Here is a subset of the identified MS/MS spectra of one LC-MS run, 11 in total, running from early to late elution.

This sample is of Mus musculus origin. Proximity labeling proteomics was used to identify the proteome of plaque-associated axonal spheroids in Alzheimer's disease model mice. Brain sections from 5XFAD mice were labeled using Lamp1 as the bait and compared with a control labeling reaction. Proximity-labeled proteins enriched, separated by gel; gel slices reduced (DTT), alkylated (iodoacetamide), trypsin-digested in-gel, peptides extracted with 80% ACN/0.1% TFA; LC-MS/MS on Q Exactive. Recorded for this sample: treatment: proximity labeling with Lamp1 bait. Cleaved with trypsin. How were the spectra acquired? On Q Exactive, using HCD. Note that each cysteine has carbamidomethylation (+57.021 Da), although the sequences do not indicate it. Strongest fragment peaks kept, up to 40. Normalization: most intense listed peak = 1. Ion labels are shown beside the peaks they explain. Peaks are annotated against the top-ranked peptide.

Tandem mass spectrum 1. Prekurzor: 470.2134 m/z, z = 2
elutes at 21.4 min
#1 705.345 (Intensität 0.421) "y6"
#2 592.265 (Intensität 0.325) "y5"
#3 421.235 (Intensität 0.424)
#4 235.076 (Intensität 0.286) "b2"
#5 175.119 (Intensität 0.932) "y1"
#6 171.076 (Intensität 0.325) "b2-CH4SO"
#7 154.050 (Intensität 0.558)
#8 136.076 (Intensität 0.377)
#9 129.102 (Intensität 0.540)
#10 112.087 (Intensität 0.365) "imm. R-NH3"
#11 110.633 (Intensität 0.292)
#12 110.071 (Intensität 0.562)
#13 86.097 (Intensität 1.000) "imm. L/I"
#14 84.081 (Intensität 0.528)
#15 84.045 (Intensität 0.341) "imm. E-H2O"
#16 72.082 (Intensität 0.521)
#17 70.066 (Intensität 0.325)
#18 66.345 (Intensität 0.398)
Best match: SM[+15.9949]LESSNR (highly likely, 90%)
PTMs: oxidation on M2 | Theoretical neutral mass: 938.4127 Da | Precursor error: -0.5 ppm | Bond coverage: 3 of 7

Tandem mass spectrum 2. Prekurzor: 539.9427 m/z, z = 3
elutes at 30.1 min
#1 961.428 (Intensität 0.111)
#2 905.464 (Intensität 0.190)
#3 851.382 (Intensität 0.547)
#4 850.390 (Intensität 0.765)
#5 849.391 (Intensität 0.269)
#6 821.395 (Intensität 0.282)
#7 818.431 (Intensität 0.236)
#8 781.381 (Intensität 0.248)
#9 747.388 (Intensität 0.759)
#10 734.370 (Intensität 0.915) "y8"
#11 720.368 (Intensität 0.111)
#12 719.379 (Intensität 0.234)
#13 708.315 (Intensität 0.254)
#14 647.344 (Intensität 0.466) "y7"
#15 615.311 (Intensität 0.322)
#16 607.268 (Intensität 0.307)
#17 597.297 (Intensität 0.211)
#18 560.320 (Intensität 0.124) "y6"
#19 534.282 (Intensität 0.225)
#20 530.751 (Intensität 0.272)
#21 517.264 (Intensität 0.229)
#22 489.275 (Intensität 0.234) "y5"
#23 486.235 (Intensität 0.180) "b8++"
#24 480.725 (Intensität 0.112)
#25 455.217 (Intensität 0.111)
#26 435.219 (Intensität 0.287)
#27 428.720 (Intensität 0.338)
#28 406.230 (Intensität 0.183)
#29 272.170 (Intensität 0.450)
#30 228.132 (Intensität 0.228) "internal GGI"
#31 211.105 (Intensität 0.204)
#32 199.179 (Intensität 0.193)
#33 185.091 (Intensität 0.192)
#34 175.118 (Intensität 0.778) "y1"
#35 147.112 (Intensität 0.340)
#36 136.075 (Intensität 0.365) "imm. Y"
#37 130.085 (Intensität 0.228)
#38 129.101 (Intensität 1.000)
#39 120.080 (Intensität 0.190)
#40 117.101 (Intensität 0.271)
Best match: YTRPQTHSSASGGIR (highly likely, 90%)
PTMs: none | Theoretical neutral mass: 1616.8019 Da | Precursor error: +2.7 ppm | Bond coverage: 5 of 14
Looks chimeric with: KTGSPGSPSAGGVQSTAK/3 at m/z 539.61, with y1 147.112, y4 406.230, y5 534.282, y9 818.431, y10 905.464

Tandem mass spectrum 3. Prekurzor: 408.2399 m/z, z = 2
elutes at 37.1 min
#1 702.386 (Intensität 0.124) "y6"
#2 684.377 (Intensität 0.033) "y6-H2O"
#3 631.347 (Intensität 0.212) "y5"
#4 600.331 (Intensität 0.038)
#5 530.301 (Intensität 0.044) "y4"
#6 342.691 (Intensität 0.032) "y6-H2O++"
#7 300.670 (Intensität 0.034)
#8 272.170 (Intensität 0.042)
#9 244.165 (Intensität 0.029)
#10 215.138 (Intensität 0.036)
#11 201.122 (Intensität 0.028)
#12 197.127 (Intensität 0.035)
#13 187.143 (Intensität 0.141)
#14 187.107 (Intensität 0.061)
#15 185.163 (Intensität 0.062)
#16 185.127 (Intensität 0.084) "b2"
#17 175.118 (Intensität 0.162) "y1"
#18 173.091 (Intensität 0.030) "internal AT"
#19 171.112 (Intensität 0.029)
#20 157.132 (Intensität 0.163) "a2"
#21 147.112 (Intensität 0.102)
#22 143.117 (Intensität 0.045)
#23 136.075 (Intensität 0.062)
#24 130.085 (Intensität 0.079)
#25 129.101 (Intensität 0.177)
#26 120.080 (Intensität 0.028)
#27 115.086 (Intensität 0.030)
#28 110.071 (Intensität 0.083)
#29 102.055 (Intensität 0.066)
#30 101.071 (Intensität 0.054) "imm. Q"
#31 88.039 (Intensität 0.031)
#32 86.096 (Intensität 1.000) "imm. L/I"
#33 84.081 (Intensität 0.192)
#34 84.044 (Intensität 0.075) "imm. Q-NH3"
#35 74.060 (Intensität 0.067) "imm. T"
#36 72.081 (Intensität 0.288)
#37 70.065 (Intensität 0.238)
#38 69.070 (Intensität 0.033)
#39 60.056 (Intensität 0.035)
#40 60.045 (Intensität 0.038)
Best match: IATNQLR (almost certain, 99%)
PTMs: none | Theoretical neutral mass: 814.4661 Da | Precursor error: -1.0 ppm | Bond coverage: 4 of 6

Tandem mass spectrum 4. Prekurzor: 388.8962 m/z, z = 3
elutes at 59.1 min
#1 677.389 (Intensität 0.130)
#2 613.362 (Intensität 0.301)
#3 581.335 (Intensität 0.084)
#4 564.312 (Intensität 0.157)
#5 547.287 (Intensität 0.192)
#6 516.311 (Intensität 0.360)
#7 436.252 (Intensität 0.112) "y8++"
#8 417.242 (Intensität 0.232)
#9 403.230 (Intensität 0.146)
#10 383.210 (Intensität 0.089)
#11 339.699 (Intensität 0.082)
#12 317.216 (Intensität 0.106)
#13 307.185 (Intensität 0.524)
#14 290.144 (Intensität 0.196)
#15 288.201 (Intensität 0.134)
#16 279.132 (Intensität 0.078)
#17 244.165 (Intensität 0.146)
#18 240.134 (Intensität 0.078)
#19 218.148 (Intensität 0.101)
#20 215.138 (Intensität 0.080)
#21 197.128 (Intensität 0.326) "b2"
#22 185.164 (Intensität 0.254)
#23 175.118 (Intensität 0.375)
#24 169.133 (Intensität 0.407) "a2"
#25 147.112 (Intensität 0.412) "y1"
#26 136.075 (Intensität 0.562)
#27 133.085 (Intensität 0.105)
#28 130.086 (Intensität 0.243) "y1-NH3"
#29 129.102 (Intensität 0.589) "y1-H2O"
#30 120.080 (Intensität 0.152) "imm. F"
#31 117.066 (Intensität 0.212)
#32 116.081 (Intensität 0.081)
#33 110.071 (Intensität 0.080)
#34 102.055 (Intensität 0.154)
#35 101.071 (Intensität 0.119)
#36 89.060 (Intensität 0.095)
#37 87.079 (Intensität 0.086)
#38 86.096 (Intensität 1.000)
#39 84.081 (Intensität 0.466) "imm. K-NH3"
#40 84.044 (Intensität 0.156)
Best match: VPPVPPNVAFK (highly likely, 90%)
PTMs: none | Theoretical neutral mass: 1163.6703 Da | Precursor error: -3.0 ppm | Bond coverage: 3 of 10

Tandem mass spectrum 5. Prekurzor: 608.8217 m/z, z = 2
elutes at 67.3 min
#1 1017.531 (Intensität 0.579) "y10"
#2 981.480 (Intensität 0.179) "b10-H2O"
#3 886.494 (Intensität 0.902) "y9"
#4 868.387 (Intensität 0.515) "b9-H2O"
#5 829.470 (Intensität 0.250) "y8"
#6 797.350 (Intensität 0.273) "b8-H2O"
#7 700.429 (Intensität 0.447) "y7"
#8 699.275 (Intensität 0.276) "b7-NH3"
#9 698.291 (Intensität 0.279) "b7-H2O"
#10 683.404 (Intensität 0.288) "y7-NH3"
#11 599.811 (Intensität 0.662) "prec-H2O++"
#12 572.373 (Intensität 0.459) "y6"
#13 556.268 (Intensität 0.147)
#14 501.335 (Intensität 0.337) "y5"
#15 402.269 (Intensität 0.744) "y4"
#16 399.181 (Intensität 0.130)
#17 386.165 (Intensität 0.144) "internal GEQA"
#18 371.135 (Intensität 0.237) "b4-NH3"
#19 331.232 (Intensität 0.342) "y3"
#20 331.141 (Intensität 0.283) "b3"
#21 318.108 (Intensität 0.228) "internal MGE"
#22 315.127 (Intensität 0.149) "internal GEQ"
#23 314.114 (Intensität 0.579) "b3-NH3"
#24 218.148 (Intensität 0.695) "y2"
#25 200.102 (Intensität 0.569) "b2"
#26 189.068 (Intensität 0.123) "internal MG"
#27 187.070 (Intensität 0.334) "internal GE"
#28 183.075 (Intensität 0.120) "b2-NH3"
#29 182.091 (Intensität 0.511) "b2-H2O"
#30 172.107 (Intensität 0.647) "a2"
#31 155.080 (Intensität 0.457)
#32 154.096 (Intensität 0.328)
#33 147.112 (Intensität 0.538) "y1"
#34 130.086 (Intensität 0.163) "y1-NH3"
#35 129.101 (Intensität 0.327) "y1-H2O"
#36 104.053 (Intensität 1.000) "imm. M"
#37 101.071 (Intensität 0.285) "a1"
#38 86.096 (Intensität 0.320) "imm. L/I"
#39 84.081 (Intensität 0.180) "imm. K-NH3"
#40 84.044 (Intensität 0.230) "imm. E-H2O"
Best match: QAMGEQAVALAK (almost certain, 99%)
PTMs: none | Theoretical neutral mass: 1215.6282 Da | Precursor error: +0.6 ppm | Bond coverage: 10 of 11

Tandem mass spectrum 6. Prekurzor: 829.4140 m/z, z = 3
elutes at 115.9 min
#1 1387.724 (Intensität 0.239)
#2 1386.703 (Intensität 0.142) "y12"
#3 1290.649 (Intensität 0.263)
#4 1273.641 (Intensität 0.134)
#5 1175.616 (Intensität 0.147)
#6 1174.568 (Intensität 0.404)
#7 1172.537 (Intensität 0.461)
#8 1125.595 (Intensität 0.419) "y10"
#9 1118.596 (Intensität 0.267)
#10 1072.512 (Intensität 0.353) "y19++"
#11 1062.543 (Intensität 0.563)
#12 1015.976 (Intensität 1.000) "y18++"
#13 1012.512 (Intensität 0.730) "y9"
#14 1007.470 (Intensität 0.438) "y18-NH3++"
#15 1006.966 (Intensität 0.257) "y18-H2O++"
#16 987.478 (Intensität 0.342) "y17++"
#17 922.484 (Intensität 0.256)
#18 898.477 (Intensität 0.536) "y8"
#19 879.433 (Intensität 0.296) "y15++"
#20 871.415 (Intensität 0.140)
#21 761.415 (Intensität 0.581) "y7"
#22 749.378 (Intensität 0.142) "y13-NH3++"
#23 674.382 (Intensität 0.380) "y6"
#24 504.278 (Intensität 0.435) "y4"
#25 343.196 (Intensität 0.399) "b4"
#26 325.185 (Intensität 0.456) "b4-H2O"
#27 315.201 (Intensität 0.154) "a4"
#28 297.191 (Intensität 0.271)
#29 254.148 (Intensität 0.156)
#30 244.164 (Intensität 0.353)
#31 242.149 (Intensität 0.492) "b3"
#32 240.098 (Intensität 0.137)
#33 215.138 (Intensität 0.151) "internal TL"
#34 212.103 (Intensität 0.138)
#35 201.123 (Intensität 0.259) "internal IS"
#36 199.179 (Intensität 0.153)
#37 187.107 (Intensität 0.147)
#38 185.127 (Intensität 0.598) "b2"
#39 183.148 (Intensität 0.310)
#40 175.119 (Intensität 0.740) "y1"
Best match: LAGTLGSEQDQNFLNHSGISLER (almost certain, 99%)
PTMs: none | Theoretical neutral mass: 2485.2197 Da | Precursor error: +0.2 ppm | Bond coverage: 14 of 22

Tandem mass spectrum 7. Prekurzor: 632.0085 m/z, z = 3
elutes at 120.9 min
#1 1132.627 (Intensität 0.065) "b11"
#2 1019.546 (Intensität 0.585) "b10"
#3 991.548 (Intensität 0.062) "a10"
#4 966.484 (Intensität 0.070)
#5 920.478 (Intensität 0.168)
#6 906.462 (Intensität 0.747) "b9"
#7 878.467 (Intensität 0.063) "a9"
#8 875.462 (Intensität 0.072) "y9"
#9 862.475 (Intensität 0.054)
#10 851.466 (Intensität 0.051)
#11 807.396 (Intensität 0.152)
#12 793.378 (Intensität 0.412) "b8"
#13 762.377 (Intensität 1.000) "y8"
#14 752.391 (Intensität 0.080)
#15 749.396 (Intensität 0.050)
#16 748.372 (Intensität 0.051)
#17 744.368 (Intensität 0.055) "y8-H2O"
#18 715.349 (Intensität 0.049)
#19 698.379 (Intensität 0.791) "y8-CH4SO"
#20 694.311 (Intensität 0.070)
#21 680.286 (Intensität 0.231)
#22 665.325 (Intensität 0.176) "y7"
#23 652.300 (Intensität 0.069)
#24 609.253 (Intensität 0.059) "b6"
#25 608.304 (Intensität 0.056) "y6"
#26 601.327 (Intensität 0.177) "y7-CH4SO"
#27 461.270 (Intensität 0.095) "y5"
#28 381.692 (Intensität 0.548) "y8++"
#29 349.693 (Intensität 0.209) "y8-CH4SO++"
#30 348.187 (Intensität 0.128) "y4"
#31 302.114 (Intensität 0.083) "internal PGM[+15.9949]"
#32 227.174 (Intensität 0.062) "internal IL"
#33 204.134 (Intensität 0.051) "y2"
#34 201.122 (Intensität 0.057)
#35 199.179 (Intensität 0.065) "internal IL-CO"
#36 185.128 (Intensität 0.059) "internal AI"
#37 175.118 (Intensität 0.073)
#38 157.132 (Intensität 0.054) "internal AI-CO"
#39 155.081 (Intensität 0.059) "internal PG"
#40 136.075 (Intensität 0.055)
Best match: VGEGEHAILLLPGM[+15.9949]LGSGK (almost certain, 99%)
PTMs: oxidation on M14 | Theoretical neutral mass: 1893.0030 Da | Precursor error: +0.4 ppm | Bond coverage: 10 of 18

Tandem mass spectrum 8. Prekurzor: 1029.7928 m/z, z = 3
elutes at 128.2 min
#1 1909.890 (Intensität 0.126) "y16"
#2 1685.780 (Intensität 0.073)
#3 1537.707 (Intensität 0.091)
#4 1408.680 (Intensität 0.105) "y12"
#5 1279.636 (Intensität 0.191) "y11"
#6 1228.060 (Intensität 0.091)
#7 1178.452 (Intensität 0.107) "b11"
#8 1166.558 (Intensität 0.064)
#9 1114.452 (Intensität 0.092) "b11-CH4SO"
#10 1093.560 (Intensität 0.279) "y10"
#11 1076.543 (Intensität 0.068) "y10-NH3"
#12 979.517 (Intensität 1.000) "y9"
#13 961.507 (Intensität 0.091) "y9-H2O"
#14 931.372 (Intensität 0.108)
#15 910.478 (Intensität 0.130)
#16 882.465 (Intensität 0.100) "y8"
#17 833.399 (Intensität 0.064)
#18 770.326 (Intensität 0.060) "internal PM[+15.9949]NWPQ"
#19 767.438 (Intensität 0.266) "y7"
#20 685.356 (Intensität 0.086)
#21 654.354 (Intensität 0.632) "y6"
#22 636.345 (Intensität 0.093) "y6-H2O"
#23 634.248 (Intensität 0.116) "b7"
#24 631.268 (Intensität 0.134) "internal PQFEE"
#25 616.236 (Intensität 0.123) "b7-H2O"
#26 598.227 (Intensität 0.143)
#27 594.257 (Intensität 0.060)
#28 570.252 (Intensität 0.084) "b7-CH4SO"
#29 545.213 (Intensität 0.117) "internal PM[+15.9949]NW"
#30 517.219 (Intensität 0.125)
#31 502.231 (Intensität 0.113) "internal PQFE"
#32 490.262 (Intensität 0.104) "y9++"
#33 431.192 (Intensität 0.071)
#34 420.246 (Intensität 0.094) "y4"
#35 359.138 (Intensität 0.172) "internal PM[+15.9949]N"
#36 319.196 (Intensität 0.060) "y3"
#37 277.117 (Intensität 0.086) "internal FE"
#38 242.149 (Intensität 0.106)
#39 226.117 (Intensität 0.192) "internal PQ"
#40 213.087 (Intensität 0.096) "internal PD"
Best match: STSGPGM[+15.9949]PM[+15.9949]NWPQFEEWNPDLPHTTAK (highly likely, 90%)
PTMs: oxidation on M7 and oxidation on M9 | Theoretical neutral mass: 3086.3539 Da | Precursor error: +0.9 ppm | Bond coverage: 11 of 26

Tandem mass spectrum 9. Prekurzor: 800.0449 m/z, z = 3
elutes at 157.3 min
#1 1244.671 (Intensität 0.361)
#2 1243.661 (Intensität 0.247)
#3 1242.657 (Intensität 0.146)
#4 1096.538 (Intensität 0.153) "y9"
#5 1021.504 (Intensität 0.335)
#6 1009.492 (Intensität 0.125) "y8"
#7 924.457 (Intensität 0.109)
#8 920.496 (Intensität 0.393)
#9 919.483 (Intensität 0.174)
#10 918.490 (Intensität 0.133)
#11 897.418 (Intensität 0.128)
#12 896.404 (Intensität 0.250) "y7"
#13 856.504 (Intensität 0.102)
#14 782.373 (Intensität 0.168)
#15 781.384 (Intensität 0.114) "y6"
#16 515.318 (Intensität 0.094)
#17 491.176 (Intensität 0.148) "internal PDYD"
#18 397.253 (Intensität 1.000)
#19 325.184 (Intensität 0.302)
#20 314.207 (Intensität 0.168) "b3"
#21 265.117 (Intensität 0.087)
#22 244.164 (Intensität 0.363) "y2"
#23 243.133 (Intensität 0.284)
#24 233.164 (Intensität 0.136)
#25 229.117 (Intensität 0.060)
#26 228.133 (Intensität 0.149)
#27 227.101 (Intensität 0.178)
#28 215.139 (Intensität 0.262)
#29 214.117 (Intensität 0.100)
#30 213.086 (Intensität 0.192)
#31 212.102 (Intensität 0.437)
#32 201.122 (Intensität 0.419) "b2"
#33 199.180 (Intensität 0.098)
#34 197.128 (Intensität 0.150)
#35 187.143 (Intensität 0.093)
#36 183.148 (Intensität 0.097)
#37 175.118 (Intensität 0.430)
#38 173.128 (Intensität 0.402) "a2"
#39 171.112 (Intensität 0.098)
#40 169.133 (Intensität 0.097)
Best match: SLIYTPDYDSFSLDTYSWPK (highly likely, 90%)
PTMs: none | Theoretical neutral mass: 2397.1053 Da | Precursor error: +3.2 ppm | Bond coverage: 7 of 19

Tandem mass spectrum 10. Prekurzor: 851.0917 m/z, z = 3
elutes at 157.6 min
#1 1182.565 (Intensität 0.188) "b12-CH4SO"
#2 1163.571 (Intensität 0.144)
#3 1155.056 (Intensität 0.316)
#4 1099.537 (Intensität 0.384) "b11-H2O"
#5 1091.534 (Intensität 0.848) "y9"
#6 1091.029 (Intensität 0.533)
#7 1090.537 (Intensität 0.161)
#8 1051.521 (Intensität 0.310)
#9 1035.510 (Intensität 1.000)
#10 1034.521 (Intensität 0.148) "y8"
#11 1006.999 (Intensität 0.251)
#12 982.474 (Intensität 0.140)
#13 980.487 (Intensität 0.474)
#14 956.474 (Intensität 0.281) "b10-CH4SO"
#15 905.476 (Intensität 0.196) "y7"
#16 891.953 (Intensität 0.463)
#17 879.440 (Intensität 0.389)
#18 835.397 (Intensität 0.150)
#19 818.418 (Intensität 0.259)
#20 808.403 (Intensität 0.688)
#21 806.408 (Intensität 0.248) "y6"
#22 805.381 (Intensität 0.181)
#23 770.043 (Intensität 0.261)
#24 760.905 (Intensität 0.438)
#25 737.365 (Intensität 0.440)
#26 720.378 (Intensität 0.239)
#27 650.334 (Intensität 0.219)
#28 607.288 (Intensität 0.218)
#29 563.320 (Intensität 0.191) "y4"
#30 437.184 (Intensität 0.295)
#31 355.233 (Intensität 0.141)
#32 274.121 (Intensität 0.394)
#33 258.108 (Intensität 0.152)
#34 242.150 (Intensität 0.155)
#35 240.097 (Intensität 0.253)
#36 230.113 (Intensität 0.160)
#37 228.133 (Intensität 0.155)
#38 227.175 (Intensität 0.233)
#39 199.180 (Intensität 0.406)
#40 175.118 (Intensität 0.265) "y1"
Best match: TGILM[+15.9949]LNM[+15.9949]GGPETLGEVQDFLQR (highly likely, 90%)
PTMs: oxidation on M5 and oxidation on M8 | Theoretical neutral mass: 2550.2458 Da | Precursor error: +2.9 ppm | Bond coverage: 6 of 22
Looks chimeric with: LCYVALDFEQEMATAASSSSLEK/3 at m/z 850.73, with b2 274.121, b3 437.184, b5 607.288, y6 650.334, y7 737.365, y8 808.403, b7 835.397, y10 980.487, y11 1051.521

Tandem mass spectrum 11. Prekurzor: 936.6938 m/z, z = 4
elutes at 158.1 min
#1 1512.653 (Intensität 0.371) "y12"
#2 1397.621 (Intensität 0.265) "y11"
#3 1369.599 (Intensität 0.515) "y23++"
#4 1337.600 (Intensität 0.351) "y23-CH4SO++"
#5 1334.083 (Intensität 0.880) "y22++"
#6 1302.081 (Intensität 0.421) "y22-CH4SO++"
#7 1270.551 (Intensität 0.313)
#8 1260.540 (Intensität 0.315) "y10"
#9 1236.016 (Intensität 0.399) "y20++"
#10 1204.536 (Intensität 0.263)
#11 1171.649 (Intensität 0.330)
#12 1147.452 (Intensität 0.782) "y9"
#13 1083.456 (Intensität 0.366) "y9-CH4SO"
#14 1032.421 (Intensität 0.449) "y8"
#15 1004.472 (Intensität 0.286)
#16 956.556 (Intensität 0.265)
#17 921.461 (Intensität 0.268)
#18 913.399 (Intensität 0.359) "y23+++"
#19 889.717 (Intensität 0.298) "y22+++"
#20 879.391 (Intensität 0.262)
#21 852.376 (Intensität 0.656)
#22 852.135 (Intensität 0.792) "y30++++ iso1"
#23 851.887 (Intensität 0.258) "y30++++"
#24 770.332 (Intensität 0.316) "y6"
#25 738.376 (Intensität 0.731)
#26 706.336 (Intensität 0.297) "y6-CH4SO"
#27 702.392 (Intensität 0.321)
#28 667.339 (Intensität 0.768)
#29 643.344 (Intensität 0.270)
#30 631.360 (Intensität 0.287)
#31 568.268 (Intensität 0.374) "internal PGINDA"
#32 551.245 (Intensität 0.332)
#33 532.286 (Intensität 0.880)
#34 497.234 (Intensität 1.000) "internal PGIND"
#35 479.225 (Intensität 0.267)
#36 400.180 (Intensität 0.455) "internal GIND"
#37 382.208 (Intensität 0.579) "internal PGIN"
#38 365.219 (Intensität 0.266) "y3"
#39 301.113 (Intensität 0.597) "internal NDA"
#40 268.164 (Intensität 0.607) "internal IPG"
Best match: ILIPGINDAVAPVTDEEHALYDHIDFDM[+15.9949]EEFAK (highly likely, 90%)
PTMs: oxidation on M28 | Theoretical neutral mass: 3742.7713 Da | Precursor error: -6.7 ppm | Bond coverage: 11 of 32